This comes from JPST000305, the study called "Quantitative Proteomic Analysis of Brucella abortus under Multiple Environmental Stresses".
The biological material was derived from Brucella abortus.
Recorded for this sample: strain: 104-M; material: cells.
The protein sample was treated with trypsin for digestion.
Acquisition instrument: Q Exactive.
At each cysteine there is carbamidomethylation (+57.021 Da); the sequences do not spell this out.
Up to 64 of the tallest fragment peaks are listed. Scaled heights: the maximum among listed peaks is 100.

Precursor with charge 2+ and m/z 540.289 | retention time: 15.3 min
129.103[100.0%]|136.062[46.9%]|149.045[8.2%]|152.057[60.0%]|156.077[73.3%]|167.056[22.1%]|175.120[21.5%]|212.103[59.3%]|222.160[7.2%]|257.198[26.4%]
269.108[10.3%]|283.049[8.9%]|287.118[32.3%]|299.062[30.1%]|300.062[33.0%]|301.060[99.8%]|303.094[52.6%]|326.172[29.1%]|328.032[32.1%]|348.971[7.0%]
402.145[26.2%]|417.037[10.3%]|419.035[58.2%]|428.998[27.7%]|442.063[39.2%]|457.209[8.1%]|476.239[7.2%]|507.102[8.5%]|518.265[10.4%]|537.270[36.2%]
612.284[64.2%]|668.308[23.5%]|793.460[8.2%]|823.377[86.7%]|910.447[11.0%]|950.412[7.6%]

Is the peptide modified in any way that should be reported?
None to report.

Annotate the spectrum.
y1	156.077
y2	287.118
y3	402.145
y5	612.284
y7	823.377
y8++	476.239
b2	257.198
b7	793.460
y2-H2O	269.108
PID internal	326.172
PNPID internal	537.270
PNPIDM internal	668.308

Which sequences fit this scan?
KKPNPIDMH (prob. 0.99)

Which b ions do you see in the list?
b2 and b7.